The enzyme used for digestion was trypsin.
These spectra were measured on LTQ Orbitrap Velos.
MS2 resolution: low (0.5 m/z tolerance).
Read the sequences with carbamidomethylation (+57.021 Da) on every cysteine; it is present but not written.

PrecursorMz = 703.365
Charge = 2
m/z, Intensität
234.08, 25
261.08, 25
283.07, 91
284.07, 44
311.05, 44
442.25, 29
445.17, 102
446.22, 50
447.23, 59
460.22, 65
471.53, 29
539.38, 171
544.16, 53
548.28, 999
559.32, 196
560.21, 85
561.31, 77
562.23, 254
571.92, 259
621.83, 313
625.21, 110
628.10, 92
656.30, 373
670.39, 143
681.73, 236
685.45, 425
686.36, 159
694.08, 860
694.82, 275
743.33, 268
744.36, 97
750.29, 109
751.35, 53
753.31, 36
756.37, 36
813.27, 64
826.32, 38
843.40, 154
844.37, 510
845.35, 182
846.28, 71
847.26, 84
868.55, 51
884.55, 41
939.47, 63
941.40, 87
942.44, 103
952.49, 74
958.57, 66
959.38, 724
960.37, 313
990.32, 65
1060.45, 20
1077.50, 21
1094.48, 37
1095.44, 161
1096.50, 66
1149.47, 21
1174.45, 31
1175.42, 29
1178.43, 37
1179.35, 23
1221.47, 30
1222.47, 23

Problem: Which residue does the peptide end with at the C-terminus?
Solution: R (arginine).

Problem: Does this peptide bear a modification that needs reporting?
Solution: Affirmative: a heavy SILAC label on K3 and a heavy SILAC label on R11.

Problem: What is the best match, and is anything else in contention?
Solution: YFK[+8.0142]DTSPVFQR[+10.0083] (99%)

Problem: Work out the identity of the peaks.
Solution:
mz,ion
283.07,a2
311.05,b2
442.25,y3-H2O
447.23,b3
460.22,y3
539.38,y9-H2O²⁺
544.16,b4-H2O
548.28,y9²⁺
559.32,y4
560.21,y4 isotope
562.23,b4
621.83,y10²⁺
656.30,y5
694.08,prec-H2O²⁺
743.33,y6
744.36,y6 isotope
750.29,b6
751.35,b6 isotope
826.32,y7-H2O
844.37,y7
845.35,y7 isotope
847.26,b7
941.40,y8-H2O
942.44,y8-NH3
959.38,y8
960.37,y8 isotope
1077.50,y9-H2O
1095.44,y9
1096.50,y9 isotope
1221.47,b10
1222.47,b10 isotope

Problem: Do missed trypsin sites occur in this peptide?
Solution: Zero missed sites.

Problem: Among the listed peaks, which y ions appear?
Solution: y3, y4, y5, y6, y7, y8, y9 and y10.

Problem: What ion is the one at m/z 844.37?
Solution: The ion y7 accounts for m/z 844.37: the last 7 residues (TSPVFQR), charge 1+.